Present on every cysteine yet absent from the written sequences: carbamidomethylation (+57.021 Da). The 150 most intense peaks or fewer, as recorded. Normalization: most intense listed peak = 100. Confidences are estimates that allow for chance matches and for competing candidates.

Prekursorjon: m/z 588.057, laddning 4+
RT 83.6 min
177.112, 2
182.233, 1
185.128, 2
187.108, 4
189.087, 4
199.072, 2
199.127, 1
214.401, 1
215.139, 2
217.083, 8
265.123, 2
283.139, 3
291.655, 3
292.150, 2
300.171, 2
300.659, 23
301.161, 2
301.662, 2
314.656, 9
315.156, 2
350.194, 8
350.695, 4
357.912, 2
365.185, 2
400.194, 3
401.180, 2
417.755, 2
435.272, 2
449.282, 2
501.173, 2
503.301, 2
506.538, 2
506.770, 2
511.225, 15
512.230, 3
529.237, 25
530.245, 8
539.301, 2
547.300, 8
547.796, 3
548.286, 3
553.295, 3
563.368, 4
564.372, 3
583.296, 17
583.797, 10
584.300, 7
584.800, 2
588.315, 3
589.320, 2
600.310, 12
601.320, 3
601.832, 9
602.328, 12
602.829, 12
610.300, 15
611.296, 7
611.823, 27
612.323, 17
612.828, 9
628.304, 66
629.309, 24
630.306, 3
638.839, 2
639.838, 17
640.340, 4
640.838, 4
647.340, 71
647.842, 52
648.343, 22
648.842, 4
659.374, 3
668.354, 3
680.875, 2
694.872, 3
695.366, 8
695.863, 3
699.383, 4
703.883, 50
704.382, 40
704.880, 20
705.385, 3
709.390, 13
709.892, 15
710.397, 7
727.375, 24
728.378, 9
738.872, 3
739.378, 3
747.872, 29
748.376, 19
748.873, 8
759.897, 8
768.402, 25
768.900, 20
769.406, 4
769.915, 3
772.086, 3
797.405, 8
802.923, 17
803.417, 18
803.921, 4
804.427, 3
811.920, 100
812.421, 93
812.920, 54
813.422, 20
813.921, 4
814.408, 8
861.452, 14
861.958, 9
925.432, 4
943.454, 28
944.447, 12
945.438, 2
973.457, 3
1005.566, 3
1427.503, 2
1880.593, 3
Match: EDRQVVSELAECVRDFLRK (secure)
Elemental formula: C99H165N31O33S; Calculated monoisotopic mass: 2348.1907 Da; Share of listed intensity explained: 74%; Protein's organism: Homo sapiens
Peak assignments:
811.920 → y13^2
812.421 → y13^2 isotope
647.340 → y10^2
628.304 → b5
812.920 → y13^2 2nd isotope
647.842 → y10^2 isotope
703.883 → y11^2
704.382 → y11^2 isotope
943.454 → b8
611.823 → y9^2
529.237 → b4
768.402 → y12^2
727.375 → b6
629.309 → b5 isotope
648.343 → y10^2 2nd isotope
704.880 → y11^2 2nd isotope
768.900 → y12^2 isotope
813.422 → y13^2 3rd isotope
803.417 → y13-NH3^2
612.323 → y9^2 isotope
802.923 → y13-H2O^2
610.300 → b5-H2O
511.225 → b4-H2O
861.452 → y14^2
600.310 → a5
314.656 → b5^2
728.378 → b6 isotope
861.958 → y14^2 isotope
612.828 → y9^2 2nd isotope
695.366 → y11-NH3^2
530.245 → b4 isotope
759.897 → y12-NH3^2
217.083 → a2
547.300 → y8^2
814.408 → b7
925.432 → b8-H2O
803.921 → y13-NH3^2 isotope
699.383 → a6
563.368 → y4
769.406 → y12^2 2nd isotope
187.108 → internal VS
648.842 → y10^2 3rd isotope
512.230 → b4-H2O isotope
695.863 → y11-NH3^2 isotope
705.385 → y11^2 3rd isotope
694.872 → y11-H2O^2
804.427 → y13-NH3^2 2nd isotope
400.194 → internal DRQ
564.372 → y4 isotope
401.180 → b3
315.156 → b5^2 isotope
265.123 → b4^2
417.755 → y6^2
185.128 → internal LA

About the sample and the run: The sample under study is from Homo sapiens. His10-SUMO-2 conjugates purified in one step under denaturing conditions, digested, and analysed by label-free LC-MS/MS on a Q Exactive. Recorded for this sample: strain: U2OS; treatment: hydroxyurea; time: 2 h; extract: His10-SUMO-2 conjugate purification (denaturing). Protease: trypsin. Fragmentation was done with HCD.